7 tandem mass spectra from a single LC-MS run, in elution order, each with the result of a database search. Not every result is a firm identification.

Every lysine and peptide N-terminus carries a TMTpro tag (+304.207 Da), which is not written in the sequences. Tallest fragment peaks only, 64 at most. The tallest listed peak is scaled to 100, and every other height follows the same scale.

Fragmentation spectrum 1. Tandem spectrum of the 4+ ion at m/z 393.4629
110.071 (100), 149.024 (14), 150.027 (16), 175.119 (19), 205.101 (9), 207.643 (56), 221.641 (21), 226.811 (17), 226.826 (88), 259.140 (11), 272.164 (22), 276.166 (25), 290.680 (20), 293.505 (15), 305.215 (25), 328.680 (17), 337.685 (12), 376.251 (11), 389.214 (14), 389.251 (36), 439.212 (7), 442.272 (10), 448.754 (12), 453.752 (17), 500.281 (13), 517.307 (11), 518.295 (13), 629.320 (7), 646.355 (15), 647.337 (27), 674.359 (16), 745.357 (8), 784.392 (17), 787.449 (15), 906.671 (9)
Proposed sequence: HTMIHEQ[+0.9840]ITR
How sure: 98%
Ions assigned: 175.119 y1; 276.166 y2; 389.251 y3; 518.295 y4; 647.337 y5; 784.392 y6; 442.272 b1; 221.641 b1++; 272.164 b2++; 674.359 b3; 337.685 b3++; 787.449 b4; 259.140 y2-NH3; 500.281 y4-H2O; 629.320 y5-H2O; 328.680 b3-H2O++; 453.752 b5-H2O++; 110.071 H immonium; 305.215 whole tag

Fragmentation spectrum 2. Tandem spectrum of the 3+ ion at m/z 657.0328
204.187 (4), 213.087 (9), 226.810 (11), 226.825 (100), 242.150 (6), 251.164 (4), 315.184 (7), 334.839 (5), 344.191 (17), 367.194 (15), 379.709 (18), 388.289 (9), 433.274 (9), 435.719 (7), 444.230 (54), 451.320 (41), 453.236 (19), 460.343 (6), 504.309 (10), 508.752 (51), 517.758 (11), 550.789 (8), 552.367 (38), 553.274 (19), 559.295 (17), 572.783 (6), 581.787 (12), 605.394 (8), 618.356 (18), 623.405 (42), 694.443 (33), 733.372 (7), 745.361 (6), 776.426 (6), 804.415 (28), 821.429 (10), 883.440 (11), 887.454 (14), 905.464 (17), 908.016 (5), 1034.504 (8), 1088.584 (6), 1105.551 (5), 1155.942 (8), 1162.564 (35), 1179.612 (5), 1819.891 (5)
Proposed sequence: QANS[+27.9949]ATEAGLAATK
How sure: 90%
Ions assigned: 451.320 y1; 552.367 y2; 623.405 y3; 694.443 y4; 433.274 b1; 504.309 b2; 618.356 b3; 733.372 b4; 804.415 b5; 905.464 b6; 1034.504 b7; 1105.551 b8; 1162.564 b9; 605.394 y3-H2O; 887.454 b6-H2O; 776.426 a5; 242.150 AGL internal

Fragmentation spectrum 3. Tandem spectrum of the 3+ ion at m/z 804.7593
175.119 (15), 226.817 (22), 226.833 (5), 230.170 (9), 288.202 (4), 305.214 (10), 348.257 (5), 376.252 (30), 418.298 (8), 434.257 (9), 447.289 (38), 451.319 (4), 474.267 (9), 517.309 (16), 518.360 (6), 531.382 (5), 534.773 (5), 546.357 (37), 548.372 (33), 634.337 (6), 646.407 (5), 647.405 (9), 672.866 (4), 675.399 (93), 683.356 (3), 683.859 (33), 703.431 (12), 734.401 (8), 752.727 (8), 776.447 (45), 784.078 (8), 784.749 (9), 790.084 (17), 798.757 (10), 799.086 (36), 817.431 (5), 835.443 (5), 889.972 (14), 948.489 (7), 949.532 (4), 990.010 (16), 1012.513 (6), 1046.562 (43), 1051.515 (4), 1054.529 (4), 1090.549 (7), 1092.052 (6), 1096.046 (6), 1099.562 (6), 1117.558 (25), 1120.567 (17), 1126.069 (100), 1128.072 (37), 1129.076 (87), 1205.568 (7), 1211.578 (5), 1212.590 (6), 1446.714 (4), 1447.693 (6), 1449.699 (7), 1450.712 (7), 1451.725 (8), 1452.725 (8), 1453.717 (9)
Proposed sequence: EAEYKDWTIEQITR + a sodium ion in place of a proton (+21.982 Da) (site open)
How sure: 40%
Ions assigned: 175.119 y1; 517.309 y4; 1046.562 y8; 889.972 y11++; 990.010 y13++; 434.257 b1; 634.337 b3; 683.859 b6++; 948.489 b10++; 1012.513 b11++; 798.757 precursor-H2O+++; 799.086 precursor-NH3+++; 305.214 whole tag

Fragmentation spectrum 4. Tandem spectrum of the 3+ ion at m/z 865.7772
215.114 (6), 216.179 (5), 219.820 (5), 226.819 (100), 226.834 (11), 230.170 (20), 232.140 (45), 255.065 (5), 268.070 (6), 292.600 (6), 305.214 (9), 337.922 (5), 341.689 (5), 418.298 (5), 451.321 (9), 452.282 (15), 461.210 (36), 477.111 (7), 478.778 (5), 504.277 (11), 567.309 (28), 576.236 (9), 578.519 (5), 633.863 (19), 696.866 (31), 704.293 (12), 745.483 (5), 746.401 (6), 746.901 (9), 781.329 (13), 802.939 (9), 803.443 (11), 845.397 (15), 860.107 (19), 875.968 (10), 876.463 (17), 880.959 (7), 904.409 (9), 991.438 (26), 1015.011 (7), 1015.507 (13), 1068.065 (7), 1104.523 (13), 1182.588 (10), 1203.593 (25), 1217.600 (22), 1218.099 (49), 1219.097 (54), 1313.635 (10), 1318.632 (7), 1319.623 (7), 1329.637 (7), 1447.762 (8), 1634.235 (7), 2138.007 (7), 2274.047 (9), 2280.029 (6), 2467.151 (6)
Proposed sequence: FDYDKDVISSLQDNN[+0.9840]GR
How sure: 99%
Ions assigned: 232.140 y2; 461.210 y4; 576.236 y5; 704.293 y6; 904.409 y8; 991.438 y9; 1104.523 y10; 1203.593 y11; 1318.632 y12; 875.968 y13++; 1015.011 y15++; 452.282 b1; 567.309 b2; 845.397 b4; 696.866 b6++; 746.401 b7++; 802.939 b8++; 1068.065 b13++; 1182.588 b15++; 215.114 y2-NH3; 860.107 precursor-NH3+++; 305.214 whole tag; 746.901 b7++ M+1; 803.443 b8++ M+1; 876.463 y13++ M+1; 1015.507 y15++ M+1

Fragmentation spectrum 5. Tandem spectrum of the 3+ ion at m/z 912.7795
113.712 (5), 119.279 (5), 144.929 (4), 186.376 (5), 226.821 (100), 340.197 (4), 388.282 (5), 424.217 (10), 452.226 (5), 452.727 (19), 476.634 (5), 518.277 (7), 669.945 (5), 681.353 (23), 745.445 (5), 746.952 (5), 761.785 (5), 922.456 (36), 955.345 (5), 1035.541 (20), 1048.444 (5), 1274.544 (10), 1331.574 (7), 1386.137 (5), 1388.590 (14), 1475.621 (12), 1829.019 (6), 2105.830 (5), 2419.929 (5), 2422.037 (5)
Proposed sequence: DFNPSGIILSGGPESTTEENS[+27.9949]PR
How sure: 10%
Competing matches: DFNPSGIILSGGPES[+27.9949]TTEENSPR (10%); DFNPSGIILSGGPEST[+27.9949]TEENSPR (5%); DFNPSGIILSGGPESTT[+27.9949]EENSPR (5%)
Ions assigned (best match): 1048.444 y9; 1274.544 y11; 1331.574 y12; 1388.590 y13; 1475.621 y14; 681.353 b3; 922.456 b6; 1035.541 b7

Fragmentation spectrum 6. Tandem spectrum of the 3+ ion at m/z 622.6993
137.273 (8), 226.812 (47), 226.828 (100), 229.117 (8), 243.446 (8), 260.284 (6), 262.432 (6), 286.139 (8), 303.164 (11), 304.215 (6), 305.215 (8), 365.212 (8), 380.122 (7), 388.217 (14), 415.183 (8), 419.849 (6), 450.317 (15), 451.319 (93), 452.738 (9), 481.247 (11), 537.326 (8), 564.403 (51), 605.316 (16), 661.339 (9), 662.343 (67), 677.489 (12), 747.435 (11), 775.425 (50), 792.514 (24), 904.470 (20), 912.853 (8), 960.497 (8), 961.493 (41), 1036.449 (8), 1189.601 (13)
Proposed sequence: ANN[+0.9840]GIEGIDLLK
How sure: 85%
Competing matches: AN[+0.9840]NGIEGIDLLK (10%)
Ions assigned (best match): 451.319 y1; 564.403 y2; 677.489 y3; 792.514 y4; 605.316 b3; 662.343 b4; 775.425 b5; 904.470 b6; 961.493 b7; 1189.601 b9; 537.326 y7-H2O++; 747.435 a5; 229.117 ID internal; 286.139 N[+0.9840]GI internal; 415.183 N[+0.9840]GIE internal; 305.215 whole tag

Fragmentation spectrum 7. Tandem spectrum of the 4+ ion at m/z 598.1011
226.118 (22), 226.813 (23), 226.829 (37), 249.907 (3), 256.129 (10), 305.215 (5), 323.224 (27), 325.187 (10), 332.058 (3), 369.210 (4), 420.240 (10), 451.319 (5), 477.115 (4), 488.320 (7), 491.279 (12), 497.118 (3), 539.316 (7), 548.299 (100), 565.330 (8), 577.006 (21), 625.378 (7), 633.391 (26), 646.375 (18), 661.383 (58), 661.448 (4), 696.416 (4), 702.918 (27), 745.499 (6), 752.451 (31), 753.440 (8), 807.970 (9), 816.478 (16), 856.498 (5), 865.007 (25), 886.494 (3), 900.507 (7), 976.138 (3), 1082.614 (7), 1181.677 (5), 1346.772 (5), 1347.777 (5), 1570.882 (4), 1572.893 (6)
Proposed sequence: DAGIPQILSFGGHS[+27.9949]LIK
How sure: 70%
Competing matches: DAGIPQILS[+27.9949]FGGHSLIK (10%)
Ions assigned (best match): 451.319 y1; 752.451 y11++; 816.478 y12++; 865.007 y13++; 577.006 y13+++; 420.240 b1; 491.279 b2; 548.299 b3; 661.383 b4; 886.494 b6; 1346.772 b10; 807.970 y12-NH3++; 856.498 y13-NH3++; 1181.677 b9-H2O; 633.391 a4; 226.118 PQ internal; 539.316 PQILS internal; 305.215 whole tag; 1347.777 b10 M+1

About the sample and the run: The digestion used trypsin. Instrument of acquisition: Orbitrap Fusion Lumos.